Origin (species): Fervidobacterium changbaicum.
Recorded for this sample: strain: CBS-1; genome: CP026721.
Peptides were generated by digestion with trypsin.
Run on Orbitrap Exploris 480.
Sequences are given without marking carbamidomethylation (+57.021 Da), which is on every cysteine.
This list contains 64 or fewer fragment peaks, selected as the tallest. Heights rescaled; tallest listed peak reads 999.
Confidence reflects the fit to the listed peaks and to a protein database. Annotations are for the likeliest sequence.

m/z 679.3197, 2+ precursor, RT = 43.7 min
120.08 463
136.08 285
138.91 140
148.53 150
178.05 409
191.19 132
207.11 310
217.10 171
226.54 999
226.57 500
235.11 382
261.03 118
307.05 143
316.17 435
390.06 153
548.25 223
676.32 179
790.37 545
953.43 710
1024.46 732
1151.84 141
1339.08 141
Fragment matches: y5 548.25 | y6 676.32 | y7 790.37 | y8 953.43 | y9 1024.46 | b2 235.11 | b2-H2O 217.10 | b3-H2O 316.17 | a2 207.11 | F immonium 120.08 | Y immonium 136.08
Rank 1: FSVAYNQGNMAR, near certain
Mods: none
Bonds covered: 6 of 11
Taxon: Fervidobacterium changbaicum